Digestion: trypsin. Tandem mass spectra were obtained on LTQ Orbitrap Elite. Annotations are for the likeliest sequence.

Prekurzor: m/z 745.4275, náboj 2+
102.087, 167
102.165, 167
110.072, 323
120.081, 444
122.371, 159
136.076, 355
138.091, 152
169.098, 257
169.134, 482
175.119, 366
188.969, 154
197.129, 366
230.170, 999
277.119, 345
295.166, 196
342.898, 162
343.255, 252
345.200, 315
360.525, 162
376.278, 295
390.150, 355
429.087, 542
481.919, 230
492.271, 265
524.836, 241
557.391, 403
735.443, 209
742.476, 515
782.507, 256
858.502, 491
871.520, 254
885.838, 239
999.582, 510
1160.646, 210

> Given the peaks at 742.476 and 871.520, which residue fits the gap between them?
Between the peaks lies a gap of 129.044, matching glutamate (E), for which the residue mass is 129.043.

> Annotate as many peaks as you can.
295.166 is y2 | 343.255 is b1 | 557.391 is b3 | 742.476 is b5 | 871.520 is b6 | 999.582 is b7 | 136.076 is imm Y

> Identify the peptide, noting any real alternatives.
(tmt)-LLTGQEQPVYL
Confidence: 0.99

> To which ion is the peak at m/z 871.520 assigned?
The identity of the m/z 871.520 peak is b6: the first 6 residues (LLTGQE), charge 1+.

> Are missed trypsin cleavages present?
Zero.

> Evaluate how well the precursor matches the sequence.
We calculate m/z 745.4268, so the error is +0.9 ppm.